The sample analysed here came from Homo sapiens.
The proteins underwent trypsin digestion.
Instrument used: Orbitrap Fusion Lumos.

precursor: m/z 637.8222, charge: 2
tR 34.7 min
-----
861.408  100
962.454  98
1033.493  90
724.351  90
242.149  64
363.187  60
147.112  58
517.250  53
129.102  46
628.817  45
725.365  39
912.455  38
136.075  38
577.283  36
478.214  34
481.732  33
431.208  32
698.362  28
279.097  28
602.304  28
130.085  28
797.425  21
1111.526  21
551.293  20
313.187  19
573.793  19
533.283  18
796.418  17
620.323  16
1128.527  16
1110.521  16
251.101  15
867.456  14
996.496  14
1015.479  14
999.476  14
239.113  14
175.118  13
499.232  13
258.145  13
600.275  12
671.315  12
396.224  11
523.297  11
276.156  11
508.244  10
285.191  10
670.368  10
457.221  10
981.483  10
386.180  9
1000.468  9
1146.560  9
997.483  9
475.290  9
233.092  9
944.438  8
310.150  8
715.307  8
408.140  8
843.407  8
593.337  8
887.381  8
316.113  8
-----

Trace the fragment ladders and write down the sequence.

Precursor m/z 637.8222, charge 2+, neutral mass 1273.630 Da.

From the C-terminus, the y series, with water plus one proton (19.018) as its origin:
y1 147.112: +128.094 = K
y2 276.156: +129.044 = E
y3 363.187: +87.031 = S
y4 478.214: +115.027 = D
y5 577.283: +99.069 = V
y6 724.351: +147.068 = F
y7 861.408: +137.057 = H
y8 962.454: +101.046 = T
y9 1033.493: +71.039 = A
Last y ion to whole peptide (MH+): 241.14 = maybe L/I + Q; order not shown

The b series is read from the N-terminus and starts from a proton (1.007):
b? 242.149: +241.142 = maybe L/I + Q; order not shown
b? 313.187: +71.038 = A
b? 551.293: +238.106 = maybe H + T; order not shown
b? 698.362: +147.069 = F
b? 797.425: +99.063 = V
b? 912.455: +115.030 = D
b? 1128.527: +216.072 = maybe D + T, or E + S; order not shown
Beyond the last b ion, up to the whole peptide (MH+, less water): 128.10 = K

From these steps alone: (241.142 Da)ATHFVDSEK.

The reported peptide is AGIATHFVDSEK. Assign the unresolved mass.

241.142 Da is AGI, whose residues add up to 241.143.
The peptide's calculated mass is 1273.630 Da.

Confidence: 0.99
Assigned peaks:
861.408 y7
962.454 y8
1033.493 y9
724.351 y6
242.149 b3
363.187 y3
147.112 y1
517.250 y9++
129.102 y1-H2O
628.817 prec-H2O++
912.455 b9
577.283 y5
478.214 y4
481.732 y8++
431.208 y7++
698.362 b7
602.304 y11++
130.085 y1-NH3
797.425 b8
1111.526 b11-H2O M+1
551.293 b6
313.187 b4
573.793 y10++
533.283 b6-H2O
1128.527 b11
1110.521 b11-H2O
1015.479 y9-H2O
239.113 TH internal
499.232 HFVD internal
258.145 y2-H2O
396.224 b5-H2O
523.297 a6
276.156 y2
508.244 y9-H2O++
285.191 a4
670.368 a7
457.221 ATHF internal
981.483 b10-H2O
386.180 THF internal
944.438 y8-H2O
310.150 ATH internal